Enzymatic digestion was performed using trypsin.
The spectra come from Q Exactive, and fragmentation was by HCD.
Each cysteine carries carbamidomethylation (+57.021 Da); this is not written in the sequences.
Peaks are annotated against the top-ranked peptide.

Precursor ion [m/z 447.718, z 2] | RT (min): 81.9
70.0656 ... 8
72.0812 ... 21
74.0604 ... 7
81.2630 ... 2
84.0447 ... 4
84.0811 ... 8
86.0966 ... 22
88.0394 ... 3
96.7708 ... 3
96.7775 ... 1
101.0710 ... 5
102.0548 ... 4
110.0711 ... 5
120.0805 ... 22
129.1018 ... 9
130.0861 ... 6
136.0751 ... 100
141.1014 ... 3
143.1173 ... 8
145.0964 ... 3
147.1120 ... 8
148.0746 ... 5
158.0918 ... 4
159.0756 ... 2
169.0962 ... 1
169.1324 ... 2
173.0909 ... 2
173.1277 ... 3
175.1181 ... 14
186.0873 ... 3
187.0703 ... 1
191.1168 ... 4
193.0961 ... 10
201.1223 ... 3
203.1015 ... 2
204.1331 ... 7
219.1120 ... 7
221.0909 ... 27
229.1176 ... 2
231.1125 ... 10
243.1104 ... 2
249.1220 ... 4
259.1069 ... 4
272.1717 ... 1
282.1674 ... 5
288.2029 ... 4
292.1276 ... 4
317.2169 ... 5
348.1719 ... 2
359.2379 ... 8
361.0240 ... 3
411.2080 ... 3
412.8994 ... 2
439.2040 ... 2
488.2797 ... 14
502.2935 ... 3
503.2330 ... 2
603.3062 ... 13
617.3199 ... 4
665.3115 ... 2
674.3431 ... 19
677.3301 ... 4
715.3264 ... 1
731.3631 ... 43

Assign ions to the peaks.
175.1181 = y1+ +R, 288.2029 = y2+ +L, 359.2379 = y3+ +A, 488.2797 = y4+ +E, 603.3062 = y5+ +D, 674.3431 = y6+ +A, 731.3631 = y7+ +G, 221.0909 = b2+ +YG, 292.1276 = b3+ +A, 158.0918 = y1-NH3+, 193.0961 = a2+, 439.2040 = precursor-NH3++, 159.0756 = AD-CO internal, 187.0703 = AD internal, 84.0447 = immonium E-H2O, 86.0966 = immonium L/I, 88.0394 = immonium D, 102.0548 = immonium E, 136.0751 = immonium Y

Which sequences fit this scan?
YGADEALR - 99%